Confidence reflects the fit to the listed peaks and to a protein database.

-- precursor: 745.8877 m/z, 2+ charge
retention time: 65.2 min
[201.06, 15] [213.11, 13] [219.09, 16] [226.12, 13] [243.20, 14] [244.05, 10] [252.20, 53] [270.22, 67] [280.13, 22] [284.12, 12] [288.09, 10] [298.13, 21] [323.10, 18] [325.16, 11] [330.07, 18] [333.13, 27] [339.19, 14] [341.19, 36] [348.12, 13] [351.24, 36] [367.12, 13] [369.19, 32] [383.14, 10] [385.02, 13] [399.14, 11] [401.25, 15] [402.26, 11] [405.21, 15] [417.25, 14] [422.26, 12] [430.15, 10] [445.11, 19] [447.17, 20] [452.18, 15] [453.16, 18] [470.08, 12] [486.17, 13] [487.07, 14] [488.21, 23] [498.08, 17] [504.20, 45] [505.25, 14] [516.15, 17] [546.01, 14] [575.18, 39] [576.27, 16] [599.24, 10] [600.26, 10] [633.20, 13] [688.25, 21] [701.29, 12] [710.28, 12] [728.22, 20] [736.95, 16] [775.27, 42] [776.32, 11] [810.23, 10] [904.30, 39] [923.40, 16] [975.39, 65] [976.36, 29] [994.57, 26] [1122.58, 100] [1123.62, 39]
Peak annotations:
333.13: y2
447.17: y3
504.20: y4
575.18: y5
688.25: y6
775.27: y7
904.30: y8
975.39: y9
1122.58: y10
710.28: y13++
270.22: b3
369.19: b4
516.15: b5
430.15: y3-NH3
486.17: y4-H2O
341.19: a4
488.21: a5 or y9++
736.95: parent-H2O++
505.25: y4 13C
576.27: y5 13C
776.32: y7 13C
976.36: y9 13C
1123.62: y10 13C
Top candidate: APTVFAESLAGNWK
P(correct): 99%
Chemical formula: C69H103N17O20
Precursor mass error: +2.9 ppm
Explained intensity: 53%
Bonds covered: 11 of 13
Taxon: Bacillus subtilis
Termini: one end was not made by the enzyme
Stretches of unproven order: P2-T3, W13-K14

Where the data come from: Derived from Bacillus subtilis subsp. subtilis NCIB 3610 = ATCC 6051 = DSM 10. Conditions of this sample: strain: NCIB 3610; material: pellicle biofilm cells; time: 28 h. The digesting enzyme was trypsin. Fragmentation by HCD. Fragment m/z values are accurate only to about 0.5.